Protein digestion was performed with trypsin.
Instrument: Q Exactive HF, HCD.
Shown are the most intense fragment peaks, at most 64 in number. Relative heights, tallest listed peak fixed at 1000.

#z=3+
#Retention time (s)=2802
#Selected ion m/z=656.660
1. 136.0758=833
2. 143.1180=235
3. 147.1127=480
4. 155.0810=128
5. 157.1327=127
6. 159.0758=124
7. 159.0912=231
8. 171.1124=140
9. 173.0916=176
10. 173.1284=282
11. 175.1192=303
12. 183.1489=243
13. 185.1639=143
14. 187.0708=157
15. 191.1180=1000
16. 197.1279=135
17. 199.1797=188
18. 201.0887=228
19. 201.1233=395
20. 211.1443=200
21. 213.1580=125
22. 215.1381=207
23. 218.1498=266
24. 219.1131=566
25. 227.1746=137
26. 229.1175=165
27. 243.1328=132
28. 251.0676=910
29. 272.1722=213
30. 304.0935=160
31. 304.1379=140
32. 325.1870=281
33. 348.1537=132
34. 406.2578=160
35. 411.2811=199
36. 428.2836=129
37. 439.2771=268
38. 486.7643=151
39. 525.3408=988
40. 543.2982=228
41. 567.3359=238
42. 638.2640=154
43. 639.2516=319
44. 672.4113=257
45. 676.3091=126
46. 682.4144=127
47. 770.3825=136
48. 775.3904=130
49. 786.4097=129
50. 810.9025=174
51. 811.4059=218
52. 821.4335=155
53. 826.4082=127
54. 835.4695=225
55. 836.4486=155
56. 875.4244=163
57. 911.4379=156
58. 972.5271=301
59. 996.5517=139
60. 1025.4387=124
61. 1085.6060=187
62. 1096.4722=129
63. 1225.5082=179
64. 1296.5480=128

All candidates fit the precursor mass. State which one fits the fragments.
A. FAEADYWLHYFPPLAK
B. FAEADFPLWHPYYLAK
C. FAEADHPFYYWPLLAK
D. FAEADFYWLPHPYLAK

Choice A, FAEADYWLHYFPPLAK.

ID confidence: 0.99
Annotated peaks: y1+ = 147.1127, y2+ = 218.1498, y4+ = 428.2836, y5+ = 525.3408, y6+ = 672.4113, y7+ = 835.4695, y8+ = 972.5271, y8++ = 486.7643, y9+ = 1085.6060, y12++ = 775.3904, y13++ = 810.9025, y14++ = 875.4244, b2+ = 219.1131, b3+ = 348.1537, b10+ = 1296.5480, b15++ = 911.4379, y2-NH3+ = 201.1233, a2+ = 191.1180, int AD-CO = 159.0758, int PL-CO = 183.1489, int AD = 187.0708, int PL = 211.1443, imm Y = 136.0758, imm W = 159.0912, y13++ isotope = 811.4059